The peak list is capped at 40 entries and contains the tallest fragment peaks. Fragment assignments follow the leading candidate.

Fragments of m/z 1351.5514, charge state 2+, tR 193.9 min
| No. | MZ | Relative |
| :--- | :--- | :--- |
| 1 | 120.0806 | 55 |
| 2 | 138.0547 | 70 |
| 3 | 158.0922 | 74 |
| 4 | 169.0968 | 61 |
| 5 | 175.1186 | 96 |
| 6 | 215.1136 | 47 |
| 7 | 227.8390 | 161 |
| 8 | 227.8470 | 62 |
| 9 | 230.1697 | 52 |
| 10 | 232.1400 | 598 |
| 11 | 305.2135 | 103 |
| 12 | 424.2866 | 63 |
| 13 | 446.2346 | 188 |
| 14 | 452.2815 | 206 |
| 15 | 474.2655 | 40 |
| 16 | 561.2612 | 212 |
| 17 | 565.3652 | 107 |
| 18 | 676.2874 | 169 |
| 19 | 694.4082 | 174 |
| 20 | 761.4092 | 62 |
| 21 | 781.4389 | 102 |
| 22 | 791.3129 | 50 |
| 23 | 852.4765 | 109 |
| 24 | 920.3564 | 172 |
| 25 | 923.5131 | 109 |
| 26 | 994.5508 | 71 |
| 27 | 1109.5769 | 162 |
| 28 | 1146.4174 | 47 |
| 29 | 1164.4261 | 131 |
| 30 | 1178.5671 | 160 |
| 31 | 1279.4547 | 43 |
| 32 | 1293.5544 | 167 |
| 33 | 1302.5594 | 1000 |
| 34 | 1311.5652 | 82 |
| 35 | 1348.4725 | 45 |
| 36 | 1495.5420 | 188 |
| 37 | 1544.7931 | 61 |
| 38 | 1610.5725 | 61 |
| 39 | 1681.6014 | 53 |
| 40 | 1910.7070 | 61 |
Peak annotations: y1 = 175.12, y2 = 232.14, y4 = 446.23, y5 = 561.26, y6 = 676.29, y7 = 791.31, y8 = 920.36, y10 = 1164.43, y11 = 1279.45, b1 = 452.28, b2 = 565.37, b3 = 694.41, b4 = 781.44, b5 = 852.48, b6 = 923.51, b7 = 994.55, b8 = 1109.58, y1-17 = 158.09, y2-17 = 215.11, y10-18 = 1146.42, y12-98 = 1348.47, y13-98 = 1495.54, y14-98 = 1610.57, y15-98 = 1681.60, y18-98 = 1910.71, a1 = 424.29, parent-98^2 = 1302.56, imm(F) = 120.08, whole tag = 305.21
Ranked matches:
  [+304.2071]-FLESAAADFS[+79.9663]DEDEDDDVDGR (firm, 99%)
Chemical formula: C103[13C]7H162N25[15N]2O50P
Mass error: +0.2 ppm
Cleavages seen: 17 of 20
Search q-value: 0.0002
Species: Homo sapiens
Neutral mass: 2701.088 Da
Stretches of unproven order: F9-S10, E12-D13, V18-D19

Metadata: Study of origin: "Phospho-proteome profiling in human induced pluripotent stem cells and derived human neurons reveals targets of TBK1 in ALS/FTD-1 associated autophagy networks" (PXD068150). Taxon: Homo sapiens. Conditions of this sample: method: TMTpro 18-plex, Orbitrap HCD MS2. The digesting enzyme was trypsin. Fragmentation: HCD.